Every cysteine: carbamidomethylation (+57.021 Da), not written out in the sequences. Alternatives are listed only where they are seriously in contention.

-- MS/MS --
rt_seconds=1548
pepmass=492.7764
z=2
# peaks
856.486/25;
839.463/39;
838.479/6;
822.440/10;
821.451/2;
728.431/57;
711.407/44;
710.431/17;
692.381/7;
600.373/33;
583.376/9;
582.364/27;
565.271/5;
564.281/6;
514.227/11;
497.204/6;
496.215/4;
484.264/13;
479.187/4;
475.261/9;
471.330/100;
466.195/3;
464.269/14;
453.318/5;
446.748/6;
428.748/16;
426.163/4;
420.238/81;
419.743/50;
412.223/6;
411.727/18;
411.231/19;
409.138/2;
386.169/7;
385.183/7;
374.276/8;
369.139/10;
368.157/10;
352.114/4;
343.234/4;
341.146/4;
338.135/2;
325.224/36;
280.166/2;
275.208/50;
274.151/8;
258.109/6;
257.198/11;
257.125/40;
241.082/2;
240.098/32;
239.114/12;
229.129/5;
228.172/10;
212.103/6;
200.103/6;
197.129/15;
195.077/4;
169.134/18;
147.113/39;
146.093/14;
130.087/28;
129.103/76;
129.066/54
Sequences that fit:
- GAQQEPVKK - 99%
PTMs: none
Formula: C42H73N13O14
Monoisotopic mass: 983.5400 Da
Precursor mass error: -1.8 ppm
Share of listed intensity explained: 84%
Source protein: CASP8 and FADD-like apoptosis regulator (CFLAR, O15519)
Protein positions: 218-226
Organism: Homo sapiens
Measured neutral mass: 983.538 Da
Order not fixed by the main ion series: none
Matched peaks: 129.066 -> b2+, 129.103 -> y1-H2O+, 130.087 -> y1-NH3+, 147.113 -> y1+, 169.134 -> PV-CO internal, 197.129 -> PV internal, 200.103 -> AQ internal, 228.172 -> VK internal, 229.129 -> a3+, 239.114 -> b3-H2O+, 240.098 -> b3-NH3+, 257.125 -> b3+, 257.198 -> y2-H2O+, 258.109 -> QE internal, 275.208 -> y2+, 325.224 -> PVK internal, 368.157 -> b4-NH3+, 374.276 -> y3+, 385.183 -> b4+, 386.169 -> QQE internal, 419.743 -> y7-H2O++, 420.238 -> y7-NH3++, 428.748 -> y7++, 453.318 -> y4-H2O+, 464.269 -> y8++, 471.330 -> y4+, 484.264 -> precursor-NH3++, 496.215 -> b5-H2O+, 497.204 -> b5-NH3+, 514.227 -> b5+, 582.364 -> y5-H2O+, 600.373 -> y5+, 711.407 -> y6-NH3+, 728.431 -> y6+, 838.479 -> y7-H2O+, 839.463 -> y7-NH3+, 856.486 -> y7+

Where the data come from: Biological source: Homo sapiens. MS2 fragmentation method: HCD.